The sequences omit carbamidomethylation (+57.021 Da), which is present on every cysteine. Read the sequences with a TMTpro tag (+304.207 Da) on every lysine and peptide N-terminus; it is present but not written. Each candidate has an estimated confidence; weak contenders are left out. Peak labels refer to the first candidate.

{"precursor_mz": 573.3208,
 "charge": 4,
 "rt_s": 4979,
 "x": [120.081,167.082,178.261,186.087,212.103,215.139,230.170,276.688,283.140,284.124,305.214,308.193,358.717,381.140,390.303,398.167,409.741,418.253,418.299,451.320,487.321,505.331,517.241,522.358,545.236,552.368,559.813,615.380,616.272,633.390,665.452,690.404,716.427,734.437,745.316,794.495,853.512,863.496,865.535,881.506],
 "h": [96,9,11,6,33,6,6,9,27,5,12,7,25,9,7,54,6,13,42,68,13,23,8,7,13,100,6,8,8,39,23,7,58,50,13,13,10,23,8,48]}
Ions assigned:
| m/z | ion |
|---|---|
| 120.08 | imm. F |
| 186.09 | internal NA |
| 212.10 | internal PN |
| 215.14 | internal IT |
| 276.69 | y2²⁺ |
| 283.14 | internal PNA |
| 305.21 | tag ion |
| 390.30 | a1 |
| 398.17 | internal PNAD |
| 418.30 | b1 |
| 451.32 | y1 |
| 487.32 | b2-H2O |
| 505.33 | b2 |
| 545.24 | internal PNADF |
| 552.37 | y2 |
| 615.38 | b3-H2O |
| 616.27 | internal PNADFA |
| 633.39 | b3 |
| 665.45 | y3 |
| 716.43 | b4-H2O |
| 734.44 | b4 |
| 794.50 | y4 |
| 853.51 | a5 |
| 863.50 | b5-H2O |
| 865.54 | y5 |
| 881.51 | b5 |
Top hit: LSQTFPNADFAEITK
Match confidence: firm, 99%
Formula: C92[13C]14H166N20[15N]4O31
Error: +1.7 ppm
Explained intensity: 86%
Precursor neutral mass: 2289.254 Da
Order not fixed by the main ion series: P6-F10

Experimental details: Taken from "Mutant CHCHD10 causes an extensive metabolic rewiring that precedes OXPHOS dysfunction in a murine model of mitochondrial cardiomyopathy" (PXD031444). The biological material was derived from Mus musculus. Experimental condition: material: heart. The digestion used trypsin. The instrument was Orbitrap Fusion Lumos, and the fragmentation method was HCD.